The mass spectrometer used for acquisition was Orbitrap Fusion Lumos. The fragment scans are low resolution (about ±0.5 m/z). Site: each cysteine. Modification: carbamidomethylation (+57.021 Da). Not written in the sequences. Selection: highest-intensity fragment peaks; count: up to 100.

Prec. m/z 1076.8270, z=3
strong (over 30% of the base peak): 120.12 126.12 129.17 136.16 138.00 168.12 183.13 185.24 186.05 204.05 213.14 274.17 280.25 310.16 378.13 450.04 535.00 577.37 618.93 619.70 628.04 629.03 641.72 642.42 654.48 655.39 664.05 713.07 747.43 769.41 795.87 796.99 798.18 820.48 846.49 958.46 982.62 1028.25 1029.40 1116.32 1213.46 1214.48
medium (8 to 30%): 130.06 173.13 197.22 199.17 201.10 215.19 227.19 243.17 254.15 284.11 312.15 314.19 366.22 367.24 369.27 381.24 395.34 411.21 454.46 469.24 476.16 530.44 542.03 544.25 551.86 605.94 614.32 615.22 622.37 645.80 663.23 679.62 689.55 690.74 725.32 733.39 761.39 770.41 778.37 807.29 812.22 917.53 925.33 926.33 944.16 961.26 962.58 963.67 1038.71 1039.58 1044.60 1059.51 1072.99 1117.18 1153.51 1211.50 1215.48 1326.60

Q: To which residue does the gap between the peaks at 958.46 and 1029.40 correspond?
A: The interval measures 70.94 and matches alanine (A), residue mass 71.04.

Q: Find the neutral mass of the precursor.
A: Subtract 1.00728 from the m/z and multiply the result by 3: 3227.459 Da.

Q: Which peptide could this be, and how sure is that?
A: RPEFFTFGGNTAVLTPLS[+79.9663]PSASENCSAYK
Probability: 0.95

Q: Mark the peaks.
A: F immonium = 120.12, a1 = 129.17, Y immonium = 136.16, b2 = 254.15, y2 = 310.16, b3-NH3 = 366.22, y3 = 381.24, b10 2+ = 577.37, y5 or b11 2+ = 628.04, b12 2+ = 663.23, y12 2+ = 690.74, b13 2+ = 713.07, b14 2+ = 769.41, b6 = 778.37, y14 2+ = 795.87, y15 2+ = 846.49, b7 or b17 2+ = 925.33, y8 = 958.46, b8 = 982.62, y9 = 1029.40, y19 2+ = 1038.71, b9 = 1039.58, y10 = 1116.32, y10 13C = 1117.18, b10 = 1153.51, y11 = 1213.46, y11 13C = 1214.48

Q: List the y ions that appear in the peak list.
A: y2, y3, y8, y9, y10, y11, y12, y14, y15 and y19.

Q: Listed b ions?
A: b2, b6, b8, b9, b10, b12, b13 and b14.

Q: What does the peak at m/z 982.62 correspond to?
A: What appears at m/z 982.62 is b8, namely the first 8 residues (RPEFFTFG), charge 1+.